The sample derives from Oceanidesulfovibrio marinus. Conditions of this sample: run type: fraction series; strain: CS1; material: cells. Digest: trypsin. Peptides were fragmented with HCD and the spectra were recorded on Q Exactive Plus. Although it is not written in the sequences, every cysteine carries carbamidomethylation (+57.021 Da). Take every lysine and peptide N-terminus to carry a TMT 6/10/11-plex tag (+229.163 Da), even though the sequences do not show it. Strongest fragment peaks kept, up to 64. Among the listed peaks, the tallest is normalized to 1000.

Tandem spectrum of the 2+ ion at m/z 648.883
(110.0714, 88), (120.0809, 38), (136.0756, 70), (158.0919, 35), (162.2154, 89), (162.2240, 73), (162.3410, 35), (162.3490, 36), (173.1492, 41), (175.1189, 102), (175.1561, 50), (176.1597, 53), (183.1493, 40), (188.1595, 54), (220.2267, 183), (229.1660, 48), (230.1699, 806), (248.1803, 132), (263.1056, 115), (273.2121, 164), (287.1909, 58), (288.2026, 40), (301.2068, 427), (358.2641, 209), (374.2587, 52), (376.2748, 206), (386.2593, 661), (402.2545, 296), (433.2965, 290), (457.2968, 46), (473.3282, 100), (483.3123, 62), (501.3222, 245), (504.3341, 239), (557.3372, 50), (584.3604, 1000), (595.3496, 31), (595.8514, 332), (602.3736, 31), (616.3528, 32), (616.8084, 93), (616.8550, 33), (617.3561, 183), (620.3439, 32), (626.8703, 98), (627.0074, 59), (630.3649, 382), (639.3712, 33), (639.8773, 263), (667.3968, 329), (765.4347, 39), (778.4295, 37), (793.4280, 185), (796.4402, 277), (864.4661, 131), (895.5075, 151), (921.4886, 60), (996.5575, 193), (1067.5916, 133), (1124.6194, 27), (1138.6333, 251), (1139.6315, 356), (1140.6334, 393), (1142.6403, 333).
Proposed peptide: ATVEYAGK (99%)
Modifications: only the fixed ones; Formula: C53[13C]8H99N11[15N]2O17; Calculated mass: 1295.7491 Da; Share of listed intensity explained: 49%; Bonds covered: 7 of 7; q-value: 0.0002; Taxon: Oceanidesulfovibrio marinus; Neutral mass: 1295.751 Da
Fragment assignments:
  376.2748 y1
  433.2965 y2
  504.3341 y3
  667.3968 y4
  796.4402 y5
  895.5075 y6
  996.5575 y7
  301.2068 b1
  402.2545 b2
  501.3222 b3
  630.3649 b4
  793.4280 b5
  864.4661 b6
  921.4886 b7
  358.2641 y1-H2O
  778.4295 y5-H2O
  483.3123 b3-H2O
  273.2121 a1
  374.2587 a2
  473.3282 a3
  602.3736 a4
  765.4347 a5
  639.8773 prec-H2O 2+
  136.0756 imm Y
  230.1699 intact tag